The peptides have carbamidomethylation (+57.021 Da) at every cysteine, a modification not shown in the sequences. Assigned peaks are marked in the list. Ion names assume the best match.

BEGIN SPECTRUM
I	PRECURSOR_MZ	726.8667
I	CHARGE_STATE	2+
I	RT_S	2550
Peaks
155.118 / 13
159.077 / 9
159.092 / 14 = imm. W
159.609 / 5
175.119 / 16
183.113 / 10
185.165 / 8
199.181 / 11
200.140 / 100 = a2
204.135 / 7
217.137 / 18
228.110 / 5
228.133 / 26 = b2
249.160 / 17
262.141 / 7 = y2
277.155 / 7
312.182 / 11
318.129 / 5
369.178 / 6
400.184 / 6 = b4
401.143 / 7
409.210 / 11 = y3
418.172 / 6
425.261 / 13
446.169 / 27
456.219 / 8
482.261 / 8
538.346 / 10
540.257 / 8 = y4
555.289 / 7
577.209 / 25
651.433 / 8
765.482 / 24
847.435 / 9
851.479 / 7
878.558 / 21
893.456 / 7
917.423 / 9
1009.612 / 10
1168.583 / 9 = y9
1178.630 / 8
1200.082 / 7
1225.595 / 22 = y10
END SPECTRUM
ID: NIGDITIWMFDK (almost certain, 99%)
Modifications: none
Error: +4.8 ppm
Cleavages seen: 6 of 11
Precursor neutral mass: 1451.719 Da
Cleavage: one end was not made by the enzyme

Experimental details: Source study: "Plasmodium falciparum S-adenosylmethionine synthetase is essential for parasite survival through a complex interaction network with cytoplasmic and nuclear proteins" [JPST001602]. Recorded for this sample: organism: Plasmodium falciparum; strain: NF54; extract: streptavidin pull-down of biotinylated proteins; method: nanoLC-MS/MS Orbitrap Exploris 480 DDA positive mode. The sample was digested using trypsin. The fragments were produced by HCD.